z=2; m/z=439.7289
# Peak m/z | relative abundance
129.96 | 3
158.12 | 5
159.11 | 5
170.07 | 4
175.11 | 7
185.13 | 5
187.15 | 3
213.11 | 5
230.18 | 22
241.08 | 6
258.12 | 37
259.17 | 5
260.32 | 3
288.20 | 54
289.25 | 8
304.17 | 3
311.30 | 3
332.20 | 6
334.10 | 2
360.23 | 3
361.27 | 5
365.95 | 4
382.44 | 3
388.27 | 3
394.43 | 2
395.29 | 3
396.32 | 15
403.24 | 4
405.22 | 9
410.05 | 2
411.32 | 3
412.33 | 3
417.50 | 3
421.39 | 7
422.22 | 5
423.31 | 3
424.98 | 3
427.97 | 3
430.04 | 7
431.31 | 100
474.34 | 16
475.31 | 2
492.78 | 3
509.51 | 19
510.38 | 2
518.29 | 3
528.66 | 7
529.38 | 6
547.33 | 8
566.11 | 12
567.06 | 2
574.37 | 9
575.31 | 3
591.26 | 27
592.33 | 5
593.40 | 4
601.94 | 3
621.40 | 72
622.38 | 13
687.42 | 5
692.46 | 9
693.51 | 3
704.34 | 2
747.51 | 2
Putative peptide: WAFADIR (confidence 0.99)
Calculated mass: 877.4446 Da
Precursor mass error: -1.6 ppm
Cleavages seen: 6 of 6
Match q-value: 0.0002
Protein: AMP-dependent synthetase/ligase domain-containing protein (Tb06.4M18.120, Q584V5)
Stretches of unproven order: none
Marked peaks: y1-NH3 = 158.12; y1 = 175.11; a2 = 230.18; b2 = 258.12; y2 = 288.20; y3 = 403.24; b3 = 405.22; y4 = 474.34; y4 13C = 475.31; b5 = 591.26; b5 13C = 592.33; y5 = 621.40; y5 13C = 622.38; y6 = 692.46; y6 13C = 693.51; b6 = 704.34

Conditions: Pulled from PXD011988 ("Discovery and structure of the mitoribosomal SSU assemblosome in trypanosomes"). Species: Trypanosoma brucei brucei TREU927. Sample conditions: strain: TREU927; material: affinity-purified mitoribosomal small subunit assembly intermediate. The digesting enzyme was trypsin. Which instrument? LTQ Orbitrap Elite. Fragment tolerance: 0.5 m/z.